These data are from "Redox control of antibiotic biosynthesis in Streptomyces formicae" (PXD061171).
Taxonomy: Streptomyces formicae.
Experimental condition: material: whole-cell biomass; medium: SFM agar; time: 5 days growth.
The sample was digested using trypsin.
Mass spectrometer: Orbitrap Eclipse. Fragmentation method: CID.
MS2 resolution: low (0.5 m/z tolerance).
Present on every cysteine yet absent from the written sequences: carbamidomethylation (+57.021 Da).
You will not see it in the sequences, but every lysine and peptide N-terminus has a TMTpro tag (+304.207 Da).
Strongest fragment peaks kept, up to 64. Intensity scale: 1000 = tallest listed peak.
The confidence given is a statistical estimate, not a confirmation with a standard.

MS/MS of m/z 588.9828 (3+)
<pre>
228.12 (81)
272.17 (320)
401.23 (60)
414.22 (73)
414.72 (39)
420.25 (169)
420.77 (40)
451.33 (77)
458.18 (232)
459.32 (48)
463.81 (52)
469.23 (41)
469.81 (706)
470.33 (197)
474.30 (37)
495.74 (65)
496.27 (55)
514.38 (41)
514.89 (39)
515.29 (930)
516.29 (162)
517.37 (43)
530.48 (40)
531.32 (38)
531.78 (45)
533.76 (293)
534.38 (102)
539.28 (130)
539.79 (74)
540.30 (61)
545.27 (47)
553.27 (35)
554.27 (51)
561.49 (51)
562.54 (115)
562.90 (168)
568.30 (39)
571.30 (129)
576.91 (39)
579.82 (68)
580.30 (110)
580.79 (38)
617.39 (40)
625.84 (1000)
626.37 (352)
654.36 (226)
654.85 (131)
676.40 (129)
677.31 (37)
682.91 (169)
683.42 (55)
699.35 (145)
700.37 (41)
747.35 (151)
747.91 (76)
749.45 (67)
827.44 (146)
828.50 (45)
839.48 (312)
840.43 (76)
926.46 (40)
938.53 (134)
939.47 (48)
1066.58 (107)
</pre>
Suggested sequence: WNAYVQLAGGEPR
Chance of being right: 99%
PTMs: only the fixed ones
Molecular formula: C74[13C]7H122N20[15N]2O22
Intensity explained: 68%
Bond coverage: 8 of 12
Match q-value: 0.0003
Protein: Transferase (KY5_1644c, A0A291Q4Z4)
Taxon: Streptomyces formicae
Neutral mass: 1763.927 Da
Peak identities: 272.17 = y2, 401.23 = y3, 458.18 = y4, 515.29 = y5, 699.35 = y7, 827.44 = y8, 414.22 = y8(2+), 926.46 = y9, 463.81 = y9(2+), 545.27 = y10(2+), 676.40 = b3, 839.48 = b4, 420.25 = b4(2+), 938.53 = b5, 469.81 = b5(2+), 1066.58 = b6, 533.76 = b6(2+), 625.84 = b8(2+), 654.36 = b9(2+), 682.91 = b10(2+), 747.35 = b11(2+), 568.30 = y6-18, 459.32 = y4 13C, 516.29 = y5 13C, 677.31 = b3 13C, 700.37 = y7 13C, 828.50 = y8 13C, 840.43 = b4 13C, 939.47 = b5 13C